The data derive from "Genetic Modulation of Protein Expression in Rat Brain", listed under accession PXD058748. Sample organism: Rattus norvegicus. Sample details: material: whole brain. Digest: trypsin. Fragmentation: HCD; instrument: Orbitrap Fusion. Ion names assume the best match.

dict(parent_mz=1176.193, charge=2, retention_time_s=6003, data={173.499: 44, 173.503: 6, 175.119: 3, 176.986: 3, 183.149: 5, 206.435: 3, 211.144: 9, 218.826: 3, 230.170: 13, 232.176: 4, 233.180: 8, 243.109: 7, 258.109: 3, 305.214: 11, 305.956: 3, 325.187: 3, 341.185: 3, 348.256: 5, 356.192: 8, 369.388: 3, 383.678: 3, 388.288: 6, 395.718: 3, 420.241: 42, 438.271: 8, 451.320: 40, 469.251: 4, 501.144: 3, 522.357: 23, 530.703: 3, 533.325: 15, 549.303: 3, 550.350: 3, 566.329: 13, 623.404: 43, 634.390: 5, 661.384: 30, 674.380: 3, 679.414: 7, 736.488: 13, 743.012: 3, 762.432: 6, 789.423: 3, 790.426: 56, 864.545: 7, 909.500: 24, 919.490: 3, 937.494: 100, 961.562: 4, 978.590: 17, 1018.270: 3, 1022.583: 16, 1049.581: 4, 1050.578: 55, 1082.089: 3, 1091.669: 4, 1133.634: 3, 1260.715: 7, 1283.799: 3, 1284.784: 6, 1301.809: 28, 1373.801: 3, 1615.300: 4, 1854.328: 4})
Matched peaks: 451.320 y1; 522.357 y2; 623.404 y3; 736.488 y4; 864.545 y5; 978.590 y6; 1091.669 y7; 1301.809 y9; 420.241 b1; 533.325 b2; 661.384 b3; 790.426 b4; 937.494 b5; 1050.578 b6; 1260.715 b8; 1373.801 b9; 961.562 y6-NH3; 1283.799 y9-H2O; 1284.784 y9-NH3; 919.490 b5-H2O; 762.432 a4; 909.500 a5; 1022.583 a6; 183.149 IP-CO internal; 211.144 IP internal; 243.109 NQ internal; 258.109 QE internal; 356.192 INQ internal; 438.271 PLIN internal; 566.329 PLINQ internal; 679.414 PLINQI internal; 305.214 cleaved tag
Best match: (tmtpro)-DLQEFIPLINQITAK(tmtpro), 99%
PTMs: a TMTpro tag on the N-terminus and a TMTpro tag on K15
Elemental formula: C96[13C]14H181N21[15N]4O30
Calculated mass: 2350.3757 Da
Share of listed intensity explained: 79%
Protein's organism: Rattus norvegicus
Measured neutral mass: 2350.371 Da